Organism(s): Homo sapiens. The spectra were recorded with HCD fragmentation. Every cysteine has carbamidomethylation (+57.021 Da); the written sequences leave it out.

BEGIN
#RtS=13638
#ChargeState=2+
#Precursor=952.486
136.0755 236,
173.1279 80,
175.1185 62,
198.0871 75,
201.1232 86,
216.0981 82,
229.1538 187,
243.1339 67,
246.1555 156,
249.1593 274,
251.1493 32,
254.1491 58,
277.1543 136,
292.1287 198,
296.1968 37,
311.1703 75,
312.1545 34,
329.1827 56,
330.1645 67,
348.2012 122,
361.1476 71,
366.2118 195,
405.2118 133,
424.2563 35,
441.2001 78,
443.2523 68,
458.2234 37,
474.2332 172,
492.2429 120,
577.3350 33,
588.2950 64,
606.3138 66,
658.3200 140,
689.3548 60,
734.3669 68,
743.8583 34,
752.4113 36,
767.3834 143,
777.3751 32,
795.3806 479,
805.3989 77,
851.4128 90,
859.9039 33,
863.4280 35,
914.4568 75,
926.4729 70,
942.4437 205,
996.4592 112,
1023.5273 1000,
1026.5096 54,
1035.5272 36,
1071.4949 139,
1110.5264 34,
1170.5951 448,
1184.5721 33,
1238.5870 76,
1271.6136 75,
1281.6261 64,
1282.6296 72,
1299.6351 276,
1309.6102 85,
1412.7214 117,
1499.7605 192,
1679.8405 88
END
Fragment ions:
- imm Y, 136.0755
- int. SL-28, 173.1279
- int. QS-18, 198.0871
- int. SL, 201.1232
- int. QS, 216.0981
- y2, 229.1538
- int. LE, 243.1339
- a2, 249.1593
- int. LH, 251.1493
- b2, 277.1543
- int. YQ, 292.1287
- int. QSL-18, 311.1703
- int. SLE-18, 312.1545
- int. QSL, 329.1827
- int. SLE, 330.1645
- y3-18, 348.2012
- y3, 366.2118
- b3, 405.2118
- int. QSLE, 458.2234
- b4-18, 474.2332
- b4, 492.2429
- b5-17, 588.2950
- int. PSSCLL, 658.3200
- b6, 734.3669
- y6, 752.4113
- y14-18(2+), 805.3989
- b7-18, 863.4280
- y8, 926.4729
- y9, 1023.5273
- y10, 1170.5951
- y11-18, 1281.6261
- y11-18 13C, 1282.6296
- y11, 1299.6351
- y12, 1412.7214
- y13, 1499.7605
Proposed peptide: LYQSLEFPSSCLLHPI (confidence 0.99)
Modified residues: only the fixed ones; Theoretical neutral mass: 1902.9550 Da; Source protein: Protein unc-13 homolog D (UNC13D, Q70J99); Residues: 360-375; Observed mass: 1902.957 Da; Order not shown by the fragments: L1-Y2, C11-L13, P15-I16